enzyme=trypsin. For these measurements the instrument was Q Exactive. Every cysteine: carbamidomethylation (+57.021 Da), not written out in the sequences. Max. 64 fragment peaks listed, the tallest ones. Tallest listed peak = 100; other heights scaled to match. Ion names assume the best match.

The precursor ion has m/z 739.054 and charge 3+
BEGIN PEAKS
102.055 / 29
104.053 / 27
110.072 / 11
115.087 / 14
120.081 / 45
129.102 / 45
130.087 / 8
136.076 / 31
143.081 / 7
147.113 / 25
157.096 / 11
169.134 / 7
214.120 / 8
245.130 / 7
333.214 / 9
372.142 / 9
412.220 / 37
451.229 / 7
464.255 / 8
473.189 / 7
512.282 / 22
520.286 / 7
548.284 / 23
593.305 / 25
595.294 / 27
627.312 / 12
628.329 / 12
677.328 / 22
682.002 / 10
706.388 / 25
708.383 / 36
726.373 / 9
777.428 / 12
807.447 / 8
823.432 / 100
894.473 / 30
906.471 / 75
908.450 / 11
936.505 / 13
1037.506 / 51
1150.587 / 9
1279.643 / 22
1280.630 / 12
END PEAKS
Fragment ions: 147.113 -> y1, 512.282 -> y4, 627.312 -> y5, 726.373 -> y6, 823.432 -> y7, 412.220 -> y7 2+, 936.505 -> y8, 143.081 -> b1, 593.305 -> b5, 706.388 -> b6, 777.428 -> b7, 906.471 -> b8, 1037.506 -> b9, 1150.587 -> b10, 1279.643 -> b11, 129.102 -> y1-H2O, 130.087 -> y1-NH3, 115.087 -> a1, 245.130 -> internal MI, 451.229 -> internal EIAH, 548.284 -> internal PVDHV, 677.328 -> internal PVDHVE, 102.055 -> imm(E), 104.053 -> imm(M), 110.072 -> imm(H)
Peptide: (+43.01)-VEIAHIAEMIELPVDHVEK - 80%; anything else - 20%